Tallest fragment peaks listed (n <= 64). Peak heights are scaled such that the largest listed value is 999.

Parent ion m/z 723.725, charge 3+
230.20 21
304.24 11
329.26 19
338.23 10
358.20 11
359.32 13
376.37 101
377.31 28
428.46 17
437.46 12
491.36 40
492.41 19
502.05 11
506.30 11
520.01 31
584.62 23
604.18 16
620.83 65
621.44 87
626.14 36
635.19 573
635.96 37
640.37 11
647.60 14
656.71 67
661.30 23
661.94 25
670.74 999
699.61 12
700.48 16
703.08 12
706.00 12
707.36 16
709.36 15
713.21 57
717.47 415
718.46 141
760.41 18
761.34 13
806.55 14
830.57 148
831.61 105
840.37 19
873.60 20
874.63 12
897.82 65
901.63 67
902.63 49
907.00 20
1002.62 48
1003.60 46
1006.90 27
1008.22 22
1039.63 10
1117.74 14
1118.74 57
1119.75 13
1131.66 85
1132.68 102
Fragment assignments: 376.37 = y1 +K[+229.1629]; 491.36 = y2 +D; 717.47 = y4 +PE; 830.57 = y5 +L; 901.63 = y6 +A; 520.01 = y7^2 +H; 584.62 = y8^2 +E; 873.60 = b6; 1002.62 = b7 +E; 1131.66 = b8 +E; 635.19 = b9^2 +H; 670.74 = b10^2 +A; 377.31 = y1 M+1; 718.46 = y4 M+1; 874.63 = b6 M+1; 902.63 = y6 M+1
Ranked matches:
1. [+229.1629]-QGPFTLEEHALPEDK[+229.1629]: secure
Molecular formula: C92[13C]8H155N21[15N]2O30 | Theoretical neutral mass: 2168.1519 Da | Explained intensity: 70% | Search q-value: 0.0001 | Protein's organism: Homo sapiens | Neutral mass: 2168.153 Da | Order not shown by the fragments: Q1-L6, P12-E13

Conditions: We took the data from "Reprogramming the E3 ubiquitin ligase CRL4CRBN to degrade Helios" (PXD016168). Source organism: Homo sapiens. The sample: run type: fraction series; strain: Jurkat; material: cells; health: T-cell acute lymphoblastic leukemia cell line; time: 4 hours; tmt channels: vehicle (DMSO) x3, ALV1 1 µM, ALV2 1 µM; fraction: 17. The sample was digested using trypsin. The instrument in this experiment was Orbitrap Fusion Lumos; ions were fragmented by CID. Fragments were measured at unit resolution, so match them within 0.5 m/z.